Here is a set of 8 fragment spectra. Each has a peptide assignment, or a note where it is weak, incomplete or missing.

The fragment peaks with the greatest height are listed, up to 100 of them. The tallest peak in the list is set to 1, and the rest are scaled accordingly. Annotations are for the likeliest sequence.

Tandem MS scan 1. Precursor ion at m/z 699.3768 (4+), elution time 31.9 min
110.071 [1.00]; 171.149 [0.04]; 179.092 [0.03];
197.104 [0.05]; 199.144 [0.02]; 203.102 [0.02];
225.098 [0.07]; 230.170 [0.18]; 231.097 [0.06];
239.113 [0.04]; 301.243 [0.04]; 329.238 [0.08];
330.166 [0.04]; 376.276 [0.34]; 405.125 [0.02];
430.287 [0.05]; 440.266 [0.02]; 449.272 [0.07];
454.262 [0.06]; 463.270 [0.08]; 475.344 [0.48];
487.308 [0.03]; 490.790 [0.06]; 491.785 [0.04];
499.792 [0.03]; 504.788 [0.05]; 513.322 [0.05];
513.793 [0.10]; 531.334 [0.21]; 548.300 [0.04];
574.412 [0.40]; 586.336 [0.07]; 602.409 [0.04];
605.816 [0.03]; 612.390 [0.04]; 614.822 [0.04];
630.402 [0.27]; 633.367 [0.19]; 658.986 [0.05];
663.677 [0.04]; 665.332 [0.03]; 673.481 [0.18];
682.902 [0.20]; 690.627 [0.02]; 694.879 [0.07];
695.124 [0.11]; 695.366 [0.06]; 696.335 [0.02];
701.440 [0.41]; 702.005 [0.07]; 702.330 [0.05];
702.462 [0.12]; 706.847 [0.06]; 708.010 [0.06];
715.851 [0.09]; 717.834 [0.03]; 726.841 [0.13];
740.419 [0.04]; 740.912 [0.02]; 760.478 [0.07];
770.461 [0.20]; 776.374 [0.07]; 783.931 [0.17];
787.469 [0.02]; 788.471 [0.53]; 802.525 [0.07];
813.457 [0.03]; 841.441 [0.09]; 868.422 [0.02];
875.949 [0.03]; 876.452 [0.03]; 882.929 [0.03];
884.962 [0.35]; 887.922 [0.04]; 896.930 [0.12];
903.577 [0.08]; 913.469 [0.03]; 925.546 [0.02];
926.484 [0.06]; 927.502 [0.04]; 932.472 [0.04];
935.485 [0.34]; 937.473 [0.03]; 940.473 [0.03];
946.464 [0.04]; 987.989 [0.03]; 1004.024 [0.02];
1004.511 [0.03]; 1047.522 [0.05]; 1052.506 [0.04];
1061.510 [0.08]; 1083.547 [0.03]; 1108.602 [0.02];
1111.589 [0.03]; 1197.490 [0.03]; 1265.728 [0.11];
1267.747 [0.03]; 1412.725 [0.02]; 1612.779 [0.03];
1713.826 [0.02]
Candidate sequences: none found

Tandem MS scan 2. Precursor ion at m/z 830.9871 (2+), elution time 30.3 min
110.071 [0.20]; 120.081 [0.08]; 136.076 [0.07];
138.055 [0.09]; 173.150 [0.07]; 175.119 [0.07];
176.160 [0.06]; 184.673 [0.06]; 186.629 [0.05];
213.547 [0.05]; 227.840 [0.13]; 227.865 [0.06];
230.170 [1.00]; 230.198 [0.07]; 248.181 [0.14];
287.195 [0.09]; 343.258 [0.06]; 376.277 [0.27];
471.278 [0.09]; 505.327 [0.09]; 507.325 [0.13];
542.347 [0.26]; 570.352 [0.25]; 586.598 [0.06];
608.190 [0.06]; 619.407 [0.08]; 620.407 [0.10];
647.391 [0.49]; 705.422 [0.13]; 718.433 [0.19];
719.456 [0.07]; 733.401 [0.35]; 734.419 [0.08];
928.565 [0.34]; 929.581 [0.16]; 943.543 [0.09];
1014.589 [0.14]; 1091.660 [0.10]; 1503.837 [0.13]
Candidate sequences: no reliable match

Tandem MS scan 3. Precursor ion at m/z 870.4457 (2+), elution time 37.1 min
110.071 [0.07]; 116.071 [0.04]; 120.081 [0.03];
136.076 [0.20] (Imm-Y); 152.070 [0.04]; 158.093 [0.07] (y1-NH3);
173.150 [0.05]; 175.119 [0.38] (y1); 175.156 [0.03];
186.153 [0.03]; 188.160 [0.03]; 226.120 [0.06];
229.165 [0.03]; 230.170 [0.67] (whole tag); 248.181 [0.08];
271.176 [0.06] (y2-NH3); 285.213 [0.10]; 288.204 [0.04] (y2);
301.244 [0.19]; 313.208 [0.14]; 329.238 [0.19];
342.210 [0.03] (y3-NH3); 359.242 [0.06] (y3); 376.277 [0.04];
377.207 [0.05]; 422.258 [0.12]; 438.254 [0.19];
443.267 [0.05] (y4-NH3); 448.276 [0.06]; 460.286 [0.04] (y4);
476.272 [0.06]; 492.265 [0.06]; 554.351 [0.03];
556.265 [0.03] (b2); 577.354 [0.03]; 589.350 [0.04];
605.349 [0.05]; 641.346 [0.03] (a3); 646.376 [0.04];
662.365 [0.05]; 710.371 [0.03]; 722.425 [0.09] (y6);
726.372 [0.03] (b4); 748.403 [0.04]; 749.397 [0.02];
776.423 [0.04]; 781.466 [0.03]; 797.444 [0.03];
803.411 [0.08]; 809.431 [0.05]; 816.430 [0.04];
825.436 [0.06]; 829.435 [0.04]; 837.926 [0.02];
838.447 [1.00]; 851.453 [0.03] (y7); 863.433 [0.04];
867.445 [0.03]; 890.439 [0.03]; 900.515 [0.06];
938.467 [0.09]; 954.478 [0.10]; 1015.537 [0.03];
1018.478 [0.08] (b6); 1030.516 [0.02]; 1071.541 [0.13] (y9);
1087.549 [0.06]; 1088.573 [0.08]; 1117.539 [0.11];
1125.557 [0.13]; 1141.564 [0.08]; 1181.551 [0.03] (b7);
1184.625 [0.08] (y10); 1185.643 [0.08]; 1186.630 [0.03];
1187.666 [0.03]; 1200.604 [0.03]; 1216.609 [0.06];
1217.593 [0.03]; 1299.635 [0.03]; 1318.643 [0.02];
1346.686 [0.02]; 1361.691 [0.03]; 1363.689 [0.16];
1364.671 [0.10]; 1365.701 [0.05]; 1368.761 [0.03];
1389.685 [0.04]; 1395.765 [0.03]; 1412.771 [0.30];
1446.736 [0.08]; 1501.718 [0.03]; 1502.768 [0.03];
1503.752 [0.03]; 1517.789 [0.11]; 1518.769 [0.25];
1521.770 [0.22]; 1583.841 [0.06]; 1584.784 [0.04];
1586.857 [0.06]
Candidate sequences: {"(+229.16)-M(+31.99)YLGYEYVTAIR": "90%"}
Elemental formula: C77[13C]4H123N16[15N]O23S | Calculated mass: 1738.8803 Da | Matched intensity: 25% | Cleavages seen: 10 of 11 | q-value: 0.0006 | Order not fixed by the main ion series: M1-Y2

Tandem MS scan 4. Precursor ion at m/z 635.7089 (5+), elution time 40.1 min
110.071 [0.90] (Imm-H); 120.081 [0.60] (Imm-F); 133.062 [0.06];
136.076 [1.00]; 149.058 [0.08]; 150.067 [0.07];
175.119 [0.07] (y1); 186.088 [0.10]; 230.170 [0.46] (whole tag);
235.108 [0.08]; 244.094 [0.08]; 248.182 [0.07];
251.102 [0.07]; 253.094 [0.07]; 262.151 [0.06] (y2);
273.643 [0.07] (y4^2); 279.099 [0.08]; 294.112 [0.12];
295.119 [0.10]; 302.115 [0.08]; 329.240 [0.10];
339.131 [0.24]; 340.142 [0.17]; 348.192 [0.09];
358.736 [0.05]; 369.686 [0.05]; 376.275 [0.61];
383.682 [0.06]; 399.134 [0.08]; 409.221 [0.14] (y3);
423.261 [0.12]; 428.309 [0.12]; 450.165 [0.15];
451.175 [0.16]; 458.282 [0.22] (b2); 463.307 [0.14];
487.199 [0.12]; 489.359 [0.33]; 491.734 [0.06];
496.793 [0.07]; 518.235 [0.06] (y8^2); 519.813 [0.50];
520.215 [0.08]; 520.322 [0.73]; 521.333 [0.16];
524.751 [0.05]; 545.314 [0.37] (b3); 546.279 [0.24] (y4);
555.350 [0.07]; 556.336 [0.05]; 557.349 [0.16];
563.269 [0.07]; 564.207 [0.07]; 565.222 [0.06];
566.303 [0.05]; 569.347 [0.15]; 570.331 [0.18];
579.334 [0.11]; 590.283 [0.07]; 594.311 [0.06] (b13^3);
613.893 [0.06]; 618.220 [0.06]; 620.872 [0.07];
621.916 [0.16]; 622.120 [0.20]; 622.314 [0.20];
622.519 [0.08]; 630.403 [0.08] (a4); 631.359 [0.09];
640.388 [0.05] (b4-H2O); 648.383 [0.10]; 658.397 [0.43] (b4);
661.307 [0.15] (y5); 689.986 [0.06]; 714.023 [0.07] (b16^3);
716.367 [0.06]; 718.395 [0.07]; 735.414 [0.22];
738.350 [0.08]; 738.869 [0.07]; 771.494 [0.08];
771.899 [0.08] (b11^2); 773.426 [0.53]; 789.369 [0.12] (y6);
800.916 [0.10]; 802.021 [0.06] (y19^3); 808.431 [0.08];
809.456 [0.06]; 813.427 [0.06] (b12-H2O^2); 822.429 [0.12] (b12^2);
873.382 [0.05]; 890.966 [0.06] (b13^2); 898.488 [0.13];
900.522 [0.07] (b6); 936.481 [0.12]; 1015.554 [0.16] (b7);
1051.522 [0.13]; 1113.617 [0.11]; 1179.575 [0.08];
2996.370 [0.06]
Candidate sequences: {"(+229.16)-IDSLLEN(+0.98)DRQQTHMLDVM(+15.99)QDHFSR": "70%", "(+229.16)-IDSLLEN(+0.98)DRQQTHM(+15.99)LDVMQDHFSR": "20%"}
The peaks do not settle the modification site.

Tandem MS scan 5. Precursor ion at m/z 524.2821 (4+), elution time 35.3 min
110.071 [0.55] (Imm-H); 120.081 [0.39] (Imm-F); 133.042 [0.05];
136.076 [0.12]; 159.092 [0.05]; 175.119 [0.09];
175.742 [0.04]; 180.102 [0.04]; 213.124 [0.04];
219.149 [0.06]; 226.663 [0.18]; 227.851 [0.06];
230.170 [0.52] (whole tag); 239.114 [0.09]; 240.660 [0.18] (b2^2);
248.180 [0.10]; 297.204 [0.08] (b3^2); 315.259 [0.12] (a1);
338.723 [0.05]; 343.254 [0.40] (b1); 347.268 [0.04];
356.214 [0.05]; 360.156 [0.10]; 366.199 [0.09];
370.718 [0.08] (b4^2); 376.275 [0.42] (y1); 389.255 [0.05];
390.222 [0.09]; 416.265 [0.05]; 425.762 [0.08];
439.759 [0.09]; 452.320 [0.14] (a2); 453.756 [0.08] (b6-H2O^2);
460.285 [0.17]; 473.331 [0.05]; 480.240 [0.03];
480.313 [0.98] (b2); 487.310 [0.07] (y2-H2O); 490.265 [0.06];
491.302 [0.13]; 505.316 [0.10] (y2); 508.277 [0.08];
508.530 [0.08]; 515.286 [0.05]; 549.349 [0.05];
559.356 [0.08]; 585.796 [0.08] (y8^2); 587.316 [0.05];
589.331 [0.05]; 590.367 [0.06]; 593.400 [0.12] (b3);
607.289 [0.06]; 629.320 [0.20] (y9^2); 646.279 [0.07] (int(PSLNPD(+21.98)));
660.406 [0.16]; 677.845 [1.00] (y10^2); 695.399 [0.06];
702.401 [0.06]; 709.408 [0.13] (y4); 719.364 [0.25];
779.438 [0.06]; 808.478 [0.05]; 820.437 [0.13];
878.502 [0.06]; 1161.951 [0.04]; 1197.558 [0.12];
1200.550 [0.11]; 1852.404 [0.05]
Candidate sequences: {"(+229.16)-IHIM(+15.99)PSLNPDGFEK(+229.16) plus a sodium ion in place of a proton (+21.982 Da), site not determined": "90%"}

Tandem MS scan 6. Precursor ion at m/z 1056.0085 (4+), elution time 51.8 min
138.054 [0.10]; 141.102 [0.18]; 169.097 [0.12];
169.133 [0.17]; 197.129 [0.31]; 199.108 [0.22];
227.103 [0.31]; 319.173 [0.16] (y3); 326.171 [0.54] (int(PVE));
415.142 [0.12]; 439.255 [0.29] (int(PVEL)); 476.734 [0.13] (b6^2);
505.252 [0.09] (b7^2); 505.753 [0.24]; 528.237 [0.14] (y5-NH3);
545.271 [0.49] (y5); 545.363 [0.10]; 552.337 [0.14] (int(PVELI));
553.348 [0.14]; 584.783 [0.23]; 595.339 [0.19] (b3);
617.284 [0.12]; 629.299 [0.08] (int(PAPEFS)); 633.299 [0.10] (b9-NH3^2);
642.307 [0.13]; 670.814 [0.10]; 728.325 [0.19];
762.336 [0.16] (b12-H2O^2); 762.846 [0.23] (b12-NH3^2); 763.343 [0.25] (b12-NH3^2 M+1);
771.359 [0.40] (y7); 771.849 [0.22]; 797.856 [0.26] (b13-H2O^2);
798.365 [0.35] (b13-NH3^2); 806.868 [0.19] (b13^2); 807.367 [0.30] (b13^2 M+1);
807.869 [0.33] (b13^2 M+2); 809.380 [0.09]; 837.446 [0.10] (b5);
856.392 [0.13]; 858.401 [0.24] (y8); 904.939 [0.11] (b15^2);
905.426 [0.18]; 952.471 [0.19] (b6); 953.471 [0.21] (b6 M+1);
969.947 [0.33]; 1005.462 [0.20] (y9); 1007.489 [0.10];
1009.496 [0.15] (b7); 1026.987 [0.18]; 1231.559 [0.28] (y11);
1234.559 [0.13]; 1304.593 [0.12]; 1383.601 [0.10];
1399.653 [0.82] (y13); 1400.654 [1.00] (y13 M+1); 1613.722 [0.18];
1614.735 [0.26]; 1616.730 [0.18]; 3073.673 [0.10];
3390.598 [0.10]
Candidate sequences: {"(+229.16)-LHDNQN(+0.98)GWSGDSAPVELILSDETLPAPEFSPEPESGR": "90%"}
Elemental formula: C181[13C]4H279N46[15N]O66 | Calculated mass: 4220.0025 Da | Matched intensity: 61% | Cleavages seen: 13 of 36 | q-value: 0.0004 | Order not fixed by the main ion series: L1-D3, N4-Q5, W8-A13, P14-V15, E16-L24, P25-A26, P27-E28, P31-E32, P33-E34, S35-R37

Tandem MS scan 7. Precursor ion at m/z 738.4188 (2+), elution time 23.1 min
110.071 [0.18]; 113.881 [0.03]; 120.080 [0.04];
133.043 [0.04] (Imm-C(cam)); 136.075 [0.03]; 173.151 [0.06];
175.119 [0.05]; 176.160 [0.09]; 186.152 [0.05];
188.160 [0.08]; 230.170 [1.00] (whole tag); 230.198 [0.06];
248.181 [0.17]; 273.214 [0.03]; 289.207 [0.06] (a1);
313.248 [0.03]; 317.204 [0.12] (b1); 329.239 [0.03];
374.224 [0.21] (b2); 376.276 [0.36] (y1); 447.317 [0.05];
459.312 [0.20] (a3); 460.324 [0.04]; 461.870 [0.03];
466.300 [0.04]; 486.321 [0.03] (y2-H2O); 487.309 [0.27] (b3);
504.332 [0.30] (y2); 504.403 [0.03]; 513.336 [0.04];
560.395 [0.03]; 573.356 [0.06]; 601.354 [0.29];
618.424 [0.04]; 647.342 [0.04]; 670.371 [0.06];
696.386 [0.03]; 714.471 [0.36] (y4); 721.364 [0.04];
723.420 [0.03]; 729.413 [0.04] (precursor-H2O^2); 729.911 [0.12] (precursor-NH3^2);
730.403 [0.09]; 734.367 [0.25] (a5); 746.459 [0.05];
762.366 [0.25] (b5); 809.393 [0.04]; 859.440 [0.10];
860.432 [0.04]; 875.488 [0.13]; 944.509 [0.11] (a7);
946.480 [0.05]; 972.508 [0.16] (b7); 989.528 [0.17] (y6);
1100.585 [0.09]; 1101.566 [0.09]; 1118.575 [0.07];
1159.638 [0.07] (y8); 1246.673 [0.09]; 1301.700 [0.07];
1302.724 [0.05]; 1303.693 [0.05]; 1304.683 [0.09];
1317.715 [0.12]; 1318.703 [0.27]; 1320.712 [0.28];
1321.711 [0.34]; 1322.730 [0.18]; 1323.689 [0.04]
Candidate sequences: {"(+229.16)-SGIN(+0.98)C(+57.02)PIQK(+229.16)": "95%"}
Elemental formula: C58[13C]8H112N14[15N]2O19S | Calculated mass: 1474.8219 Da | Matched intensity: 50% | Cleavages seen: 6 of 8 | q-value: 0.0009 | Order not fixed by the main ion series: N4-C5, P6-I7

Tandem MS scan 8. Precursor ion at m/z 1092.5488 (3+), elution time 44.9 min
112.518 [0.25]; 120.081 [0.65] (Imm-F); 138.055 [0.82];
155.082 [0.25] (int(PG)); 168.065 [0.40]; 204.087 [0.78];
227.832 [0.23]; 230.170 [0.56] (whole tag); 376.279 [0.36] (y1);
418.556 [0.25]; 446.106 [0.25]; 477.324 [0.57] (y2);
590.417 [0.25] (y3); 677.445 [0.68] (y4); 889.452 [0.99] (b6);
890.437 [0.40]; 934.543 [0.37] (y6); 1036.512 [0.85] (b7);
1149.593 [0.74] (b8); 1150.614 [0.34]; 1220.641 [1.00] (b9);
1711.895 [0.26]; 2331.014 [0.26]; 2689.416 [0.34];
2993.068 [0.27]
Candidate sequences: {"(+229.16)-LSENTDFLAPGVSSFTDSN(+0.98)QQESITK(+229.16) at M+1": "50%", "(+229.16)-LSENTDFLAPGVSSFTDSNQ(+0.98)QESITK(+229.16) at M+1": "35%"}

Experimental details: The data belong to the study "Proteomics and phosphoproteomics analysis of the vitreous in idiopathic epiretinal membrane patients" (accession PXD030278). Sample species: Homo sapiens. The study characterizes the vitreous proteome and phosphoproteome of patients with idiopathic epiretinal membrane, compared with patients with idiopathic macular hole as controls, to find fibrosis-related biomarkers and therapeutic targets. Samples were TMT-labelled and pooled, with parallel reaction monitoring used for verification. Conditions of this sample: material: vitreous humor. Peptides were generated by digestion with trypsin. Instrument: Orbitrap Exploris 480 (fragmentation by HCD).